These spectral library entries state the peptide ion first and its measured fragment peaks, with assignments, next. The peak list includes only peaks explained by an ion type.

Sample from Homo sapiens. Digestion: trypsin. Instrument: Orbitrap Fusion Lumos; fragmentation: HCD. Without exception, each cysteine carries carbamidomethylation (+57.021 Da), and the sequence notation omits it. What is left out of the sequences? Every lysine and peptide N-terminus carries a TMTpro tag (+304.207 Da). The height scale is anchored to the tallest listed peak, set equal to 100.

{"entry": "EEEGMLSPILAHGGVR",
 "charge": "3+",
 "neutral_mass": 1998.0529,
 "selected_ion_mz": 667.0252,
 "data": [[1474.779, 1, "b11"], [1307.723, 2, "y13"], [1290.656, 2, "b9"], [1119.661, 12, "y11"], [1101.651, 1, "y11-H2O"], [1080.519, 23, "b7"], [1062.508, 19, "b7-H2O"], [1052.526, 4, "a7"], [1006.578, 47, "y10"], [993.487, 24, "b6"], [989.552, 2, "y10-NH3"], [988.567, 1, "y10-H2O"], [965.492, 3, "a6"], [919.546, 100, "y9"], [902.520, 4, "y9-NH3"], [880.404, 96, "b5"], [862.393, 5, "b5-H2O"], [852.409, 22, "a5"], [822.493, 19, "y8"], [749.364, 87, "b4"], [731.354, 3, "b4-H2O"], [709.410, 49, "y7"], [692.385, 2, "y7-NH3"], [692.342, 10, "b3"], [664.348, 1, "a3"], [661.021, 1, "precursor-H2O(3+)"], [596.326, 43, "y6"], [589.345, 1, "int(PILAHG)"], [579.300, 2, "y6-NH3"], [563.300, 10, "b2"], [545.289, 1, "b2-H2O"], [535.302, 2, "a2"], [532.324, 2, "int(PILAH)"], [525.289, 25, "y5"], [508.262, 3, "y5-NH3"], [503.793, 7, "y10(2+)"], [494.788, 1, "y10-H2O(2+)"], [460.277, 24, "y9(2+)"], [434.257, 8, "b1"], [411.751, 3, "y8(2+)"], [411.261, 2, "int(LSPI)"], [395.265, 2, "int(PILA)"], [388.230, 16, "y4"], [371.204, 2, "y4-NH3"], [355.209, 8, "y7(2+)"], [351.178, 1, "int(HGGV)"], [331.209, 2, "y3"], [324.228, 5, "int(PIL)"], [322.188, 2, "int(LAH)"], [305.214, 1, "intact tag"], [298.667, 4, "y6(2+)"], [298.176, 4, "int(LSP)"], [280.166, 2, "int(LSP-H2O)"], [263.148, 10, "y5(2+)"], [211.144, 9, "int(PI)"], [209.103, 2, "int(AH)"], [201.123, 4, "int(LS)"], [187.071, 1, "int(EG)"], [185.092, 2, "int(SP)"], [183.149, 20, "int(PI-CO)"], [183.113, 2, "int(LS-H2O)"], [175.119, 6, "y1"], [173.128, 1, "int(LS-CO)"], [157.097, 2, "int(GV)"], [110.071, 3, "Imm-H"]]}
Est. probability: 0.99